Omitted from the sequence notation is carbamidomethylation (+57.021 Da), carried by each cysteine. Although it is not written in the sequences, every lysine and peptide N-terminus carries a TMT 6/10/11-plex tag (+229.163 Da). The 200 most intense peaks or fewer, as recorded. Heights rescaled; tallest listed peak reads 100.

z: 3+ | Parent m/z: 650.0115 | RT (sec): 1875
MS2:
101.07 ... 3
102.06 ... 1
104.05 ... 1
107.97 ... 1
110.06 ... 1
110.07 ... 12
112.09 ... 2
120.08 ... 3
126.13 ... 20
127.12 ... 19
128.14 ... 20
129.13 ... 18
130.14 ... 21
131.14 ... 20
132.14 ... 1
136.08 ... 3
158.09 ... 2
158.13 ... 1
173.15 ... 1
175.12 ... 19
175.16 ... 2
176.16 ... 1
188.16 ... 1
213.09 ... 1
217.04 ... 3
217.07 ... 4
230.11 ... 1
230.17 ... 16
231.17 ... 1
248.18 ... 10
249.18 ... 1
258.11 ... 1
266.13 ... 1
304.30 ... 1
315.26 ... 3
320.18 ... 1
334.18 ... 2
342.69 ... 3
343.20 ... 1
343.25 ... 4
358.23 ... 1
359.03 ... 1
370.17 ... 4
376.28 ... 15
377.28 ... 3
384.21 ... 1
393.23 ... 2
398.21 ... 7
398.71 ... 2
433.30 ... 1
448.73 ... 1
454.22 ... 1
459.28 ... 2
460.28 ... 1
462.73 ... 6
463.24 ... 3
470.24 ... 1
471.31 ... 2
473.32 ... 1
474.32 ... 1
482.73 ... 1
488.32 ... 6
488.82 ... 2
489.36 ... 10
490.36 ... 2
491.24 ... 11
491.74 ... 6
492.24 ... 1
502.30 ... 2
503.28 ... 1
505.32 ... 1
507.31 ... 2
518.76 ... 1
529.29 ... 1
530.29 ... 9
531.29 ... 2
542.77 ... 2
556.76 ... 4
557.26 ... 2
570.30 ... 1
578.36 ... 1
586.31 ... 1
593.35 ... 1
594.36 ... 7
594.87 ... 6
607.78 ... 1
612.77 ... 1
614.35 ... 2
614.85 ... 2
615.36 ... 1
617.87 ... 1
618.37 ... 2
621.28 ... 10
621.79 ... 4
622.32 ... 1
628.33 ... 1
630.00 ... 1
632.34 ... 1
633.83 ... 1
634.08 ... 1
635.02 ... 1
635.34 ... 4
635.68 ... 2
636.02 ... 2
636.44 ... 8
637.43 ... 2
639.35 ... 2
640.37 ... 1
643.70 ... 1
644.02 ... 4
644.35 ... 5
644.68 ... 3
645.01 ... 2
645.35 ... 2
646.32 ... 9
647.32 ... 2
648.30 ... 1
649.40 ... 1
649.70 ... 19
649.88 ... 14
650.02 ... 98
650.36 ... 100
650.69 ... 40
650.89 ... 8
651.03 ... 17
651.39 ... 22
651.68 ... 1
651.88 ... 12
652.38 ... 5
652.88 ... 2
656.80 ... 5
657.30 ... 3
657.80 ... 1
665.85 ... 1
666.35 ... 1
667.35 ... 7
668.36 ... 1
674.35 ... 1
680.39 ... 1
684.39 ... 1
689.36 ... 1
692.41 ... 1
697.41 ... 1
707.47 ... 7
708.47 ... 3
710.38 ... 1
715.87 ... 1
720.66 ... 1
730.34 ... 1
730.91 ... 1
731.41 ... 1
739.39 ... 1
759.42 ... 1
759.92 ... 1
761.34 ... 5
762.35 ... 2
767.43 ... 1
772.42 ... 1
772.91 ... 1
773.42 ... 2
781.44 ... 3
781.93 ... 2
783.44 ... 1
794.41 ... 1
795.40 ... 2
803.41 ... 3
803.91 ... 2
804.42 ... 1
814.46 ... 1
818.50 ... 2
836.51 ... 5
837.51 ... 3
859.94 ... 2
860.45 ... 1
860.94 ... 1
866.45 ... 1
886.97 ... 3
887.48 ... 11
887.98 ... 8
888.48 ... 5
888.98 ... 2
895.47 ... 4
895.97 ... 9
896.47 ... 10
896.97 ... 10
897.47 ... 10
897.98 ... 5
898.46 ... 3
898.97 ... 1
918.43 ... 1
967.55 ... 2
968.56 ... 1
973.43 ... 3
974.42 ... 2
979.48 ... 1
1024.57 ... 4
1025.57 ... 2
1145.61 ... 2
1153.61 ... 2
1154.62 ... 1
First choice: YHHQEGMEAFLK
Confidence: 99%
Formula: C83[13C]8H136N20[15N]2O23S
Theoretical neutral mass: 1947.0078 Da
Precursor error: +2.5 ppm
Explained intensity: 34%
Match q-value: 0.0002
Organism: Rattus norvegicus
Residues whose order the peaks leave open: none
Peaks accounted for: immonium Q 101.07 | immonium E 102.06 | immonium M 104.05 | immonium H 110.07 | immonium F 120.08 | tag reporter 126.13 | tag reporter 127.12 | tag reporter 128.14 | tag reporter 129.13 | tag reporter 130.14 | tag reporter 131.14 | tag reporter M+1 132.14 | immonium Y 136.08 | whole tag 230.17 | whole tag M+1 231.17 | b3^2 334.18 | y1 376.28 | y1 M+1 377.28 | b1 393.23 | b4^2 398.21 | b4^2 M+1 398.71 | b5-NH3^2 454.22 | b5^2 462.73 | b6-NH3^2 482.73 | y2 489.36 | y2 M+1 490.36 | b6^2 491.24 | b6^2 M+1 491.74 | b6^2 M+2 492.24 | a2 502.30 | b2 530.29 | b2 M+1 531.29 | b7^2 556.76 | b7^2 M+1 557.26 | b8-NH3^2 612.77 | b8^2 621.28 | b8^2 M+1 621.79 | y9-H2O^2 632.34 | y3 636.44 | a3 639.35 | parent-H2O^3 644.02 | parent-H2O^3 M+1 644.35 | parent-H2O^3 M+2 644.68 | b9-NH3^2 648.30 | b9^2 656.80 | b9^2 M+1 657.30 | b9^2 M+2 657.80 | b3 667.35 | b3 M+1 668.36 | y4 707.47 | y4 M+1 708.47 | b10^2 730.34 | b4 795.40 | y5-H2O 818.50 | y5 836.51 | y5 M+1 837.51 | y6 967.55 | y6 M+1 968.56 | y7 1024.57 | y8 1153.61 | y8 M+1 1154.62

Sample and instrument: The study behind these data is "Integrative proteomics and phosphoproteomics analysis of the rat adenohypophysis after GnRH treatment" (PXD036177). Sample from Rattus norvegicus. Conditions of this sample: material: adenohypophysis; multiplexed conditions: negative control and GnRH (gonadorelin) treated. Digest: trypsin. Run on Q Exactive HF, fragmented with HCD.